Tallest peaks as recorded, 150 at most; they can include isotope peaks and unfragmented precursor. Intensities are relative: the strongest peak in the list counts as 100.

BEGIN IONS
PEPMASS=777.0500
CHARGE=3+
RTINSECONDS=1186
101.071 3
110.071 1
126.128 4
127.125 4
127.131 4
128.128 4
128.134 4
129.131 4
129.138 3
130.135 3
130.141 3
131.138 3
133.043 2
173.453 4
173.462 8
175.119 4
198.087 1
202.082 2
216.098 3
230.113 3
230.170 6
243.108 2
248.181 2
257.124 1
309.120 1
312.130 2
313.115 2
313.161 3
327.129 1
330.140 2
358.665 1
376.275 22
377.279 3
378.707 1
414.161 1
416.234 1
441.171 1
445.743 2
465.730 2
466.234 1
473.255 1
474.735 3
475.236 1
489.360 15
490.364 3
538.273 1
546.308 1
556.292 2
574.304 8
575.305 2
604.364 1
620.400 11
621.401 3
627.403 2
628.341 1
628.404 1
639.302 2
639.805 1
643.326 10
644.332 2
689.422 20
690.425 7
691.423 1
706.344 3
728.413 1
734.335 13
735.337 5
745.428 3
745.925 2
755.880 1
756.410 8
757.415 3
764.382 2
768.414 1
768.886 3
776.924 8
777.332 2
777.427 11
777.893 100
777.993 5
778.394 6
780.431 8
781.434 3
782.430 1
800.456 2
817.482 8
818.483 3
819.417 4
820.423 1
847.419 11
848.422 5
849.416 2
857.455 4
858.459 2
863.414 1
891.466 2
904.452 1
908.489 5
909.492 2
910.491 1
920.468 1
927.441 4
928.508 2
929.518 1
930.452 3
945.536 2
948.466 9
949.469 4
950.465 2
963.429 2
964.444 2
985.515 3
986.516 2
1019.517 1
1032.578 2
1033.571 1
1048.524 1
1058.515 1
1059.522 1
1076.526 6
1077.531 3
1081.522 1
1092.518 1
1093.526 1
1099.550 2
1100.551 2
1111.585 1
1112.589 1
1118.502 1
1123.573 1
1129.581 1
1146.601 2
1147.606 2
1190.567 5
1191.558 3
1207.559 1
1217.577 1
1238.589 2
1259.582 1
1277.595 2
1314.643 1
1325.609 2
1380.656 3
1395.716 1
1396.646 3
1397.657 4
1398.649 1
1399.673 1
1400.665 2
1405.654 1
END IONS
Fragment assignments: 376.275 y1, 489.360 y2, 416.234 b2, 473.255 b3, 574.304 b4, 734.335 b5, 847.419 b6, 948.466 b7, 1076.526 b8, 1190.567 b9, 1277.595 b10, 1405.654 b11, 556.292 b4-18, 930.452 b7-18, 1058.515 b8-18, 1259.582 b10-18, 546.308 a4, 706.344 a5, 920.468 a7, 1048.524 a8, 312.130 QNS-18 internal, 330.140 QNS internal, 101.071 imm Q, 133.043 imm C(cam), 230.170 cleaved tag, 126.128 reporter ion, 127.125 reporter ion, 127.131 reporter ion, 128.128 reporter ion, 128.134 reporter ion, 129.131 reporter ion, 129.138 reporter ion, 130.135 reporter ion, 130.141 reporter ion, 131.138 reporter ion, 377.279 y1 iso1, 490.364 y2 iso1, 575.305 b4 iso1, 735.337 b5 iso1, 848.422 b6 iso1, 949.469 b7 iso1, 950.465 b7 iso2, 1059.522 b8-18 iso1, 1077.531 b8 iso1
Peptide candidates:
1. [TMT6plex]-GEGTC[Carbamidomethyl]ITQNSQQC[Carbamidomethyl]M[Oxidation]LK[TMT6plex] | 0.99
Mods: a TMT 6/10/11-plex tag on the N-terminus, carbamidomethylation on C5, carbamidomethylation on C13, oxidation on M14 and a TMT 6/10/11-plex tag on K16; Calculated mass: 2328.1278 Da; Intensity explained: 32%; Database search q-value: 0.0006; Protein: Acrosomal protein SP-10 (ACRV1, P26436); Location: 205-220; Observed mass: 2328.128 Da

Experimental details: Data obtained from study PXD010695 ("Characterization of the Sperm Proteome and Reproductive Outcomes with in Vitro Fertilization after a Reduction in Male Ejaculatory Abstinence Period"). Sampled organism(s): Homo sapiens. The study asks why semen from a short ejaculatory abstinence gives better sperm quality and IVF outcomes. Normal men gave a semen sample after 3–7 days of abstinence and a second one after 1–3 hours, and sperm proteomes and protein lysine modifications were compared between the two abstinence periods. Sample conditions: material: sperm from semen; clinical group: normal. The protein sample was treated with trypsin for digestion. MS2 spectra: HCD, acquired on Orbitrap Fusion.